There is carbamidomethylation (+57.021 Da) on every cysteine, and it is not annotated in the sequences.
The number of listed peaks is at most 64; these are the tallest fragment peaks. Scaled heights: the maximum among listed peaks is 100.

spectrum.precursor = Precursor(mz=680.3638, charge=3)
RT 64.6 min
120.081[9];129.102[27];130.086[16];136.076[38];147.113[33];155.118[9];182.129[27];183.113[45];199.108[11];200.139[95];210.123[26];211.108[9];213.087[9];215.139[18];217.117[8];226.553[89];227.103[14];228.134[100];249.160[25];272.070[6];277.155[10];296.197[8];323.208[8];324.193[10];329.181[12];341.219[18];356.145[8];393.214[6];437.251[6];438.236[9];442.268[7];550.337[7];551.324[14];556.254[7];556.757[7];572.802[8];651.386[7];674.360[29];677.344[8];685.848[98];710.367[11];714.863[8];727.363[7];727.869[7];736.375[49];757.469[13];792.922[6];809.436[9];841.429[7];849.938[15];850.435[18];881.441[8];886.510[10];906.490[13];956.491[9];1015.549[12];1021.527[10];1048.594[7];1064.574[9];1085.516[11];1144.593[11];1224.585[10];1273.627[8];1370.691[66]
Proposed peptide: QVINLTPEEEEGVRNALK (99%)
Theoretical neutral mass: 2038.0695 Da; Error: +0.0 ppm; Intensity explained: 69%
Peak annotations:
129.102  y(1)-H2O+
130.086  y(1)-NH3+
147.113  y(1)+
199.108  internal TP
200.139  a(2)+
210.123  b(2)-H2O+
211.108  b(2)-NH3+
215.139  internal LT
227.103  internal PE
228.134  b(2)+
323.208  b(3)-H2O+
324.193  b(3)-NH3+
329.181  internal NLT
341.219  b(3)+
356.145  internal PEE
437.251  b(4)-H2O+
438.236  b(4)-NH3+
442.268  internal INLT
550.337  b(5)-H2O+
551.324  b(5)-NH3+
572.802  y(10)++
651.386  b(6)-H2O+
674.360  precursor-H2O+++
677.344  y(12)-NH3++
685.848  y(12)++
727.363  y(13)-H2O++
727.869  y(13)-NH3++
736.375  y(13)++
757.469  y(7)+
792.922  y(14)++
841.429  y(15)-NH3++
849.938  y(15)++
850.435  y(15)++ iso1
881.441  b(16)-H2O++
886.510  y(8)+
906.490  y(16)++
1015.549  y(9)+
1144.593  y(10)+
1273.627  y(11)+
1370.691  y(12)+

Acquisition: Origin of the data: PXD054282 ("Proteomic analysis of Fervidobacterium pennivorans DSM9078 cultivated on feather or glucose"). The sample is from Fervidobacterium pennivorans DSM 9078. Experimental condition: strain: DSM 9078; genome: CP003260. The proteins were cleaved with trypsin. The mass spectrometer used for acquisition was Orbitrap Exploris 480.